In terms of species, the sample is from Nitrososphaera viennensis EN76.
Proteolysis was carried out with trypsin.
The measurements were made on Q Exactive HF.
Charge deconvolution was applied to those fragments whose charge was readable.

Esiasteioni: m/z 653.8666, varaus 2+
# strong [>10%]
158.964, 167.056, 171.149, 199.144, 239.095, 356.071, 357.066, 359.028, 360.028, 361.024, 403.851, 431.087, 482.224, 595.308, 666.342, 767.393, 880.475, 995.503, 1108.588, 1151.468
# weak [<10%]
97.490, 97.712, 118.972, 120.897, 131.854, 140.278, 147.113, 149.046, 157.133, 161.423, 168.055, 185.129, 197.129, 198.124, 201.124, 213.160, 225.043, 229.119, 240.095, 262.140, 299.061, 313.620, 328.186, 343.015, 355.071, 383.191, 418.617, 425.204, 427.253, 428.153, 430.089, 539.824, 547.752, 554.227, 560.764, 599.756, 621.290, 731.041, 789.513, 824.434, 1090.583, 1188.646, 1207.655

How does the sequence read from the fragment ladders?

Neutral precursor mass: 1305.719 Da, from m/z 653.8666 at charge 2+.

We read the y series from the C-terminus, starting from water plus a proton (19.018):
y1 147.113: +128.095 = K
y2 262.140: +115.027 = D
y3 425.204: +163.064 = Y
y4 482.224: +57.020 = G
y5 595.308: +113.084 = L/I
y6 666.342: +71.034 = A
y7 767.393: +101.051 = T
y8 880.475: +113.082 = L/I
y9 995.503: +115.028 = D
y10 1108.588: +113.085 = L/I
y11 1207.655: +99.067 = V
How far from the last y ion to MH+? 99.07 = V

b fragments, read from the N-terminus, starting with one proton (1.007):
b2 199.144: +198.137 = maybe V + V
b4 427.253: +228.109 = a gap that could be D + L/I, or E + V, or M + P

The peptide assignment is VVLDLTALGYDK, for which the calculated mass is 1305.718 Da. The masses do not tell L from I, so that choice is not read from the ladders.

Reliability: firm, 99%
Ion assignments:
147.11 → y1+
157.13 → internal AL-CO
171.15 → a2+
185.13 → internal AL
199.14 → b2+
201.12 → internal LD-CO
213.16 → internal VL
229.12 → internal LD
262.14 → y2+
328.19 → internal VLD
425.20 → y3+
427.25 → b4+
482.22 → y4+
595.31 → y5+
666.34 → y6+
767.39 → y7+
880.48 → y8+
995.50 → y9+
1090.58 → y10-H2O+
1108.59 → y10+
1207.66 → y11+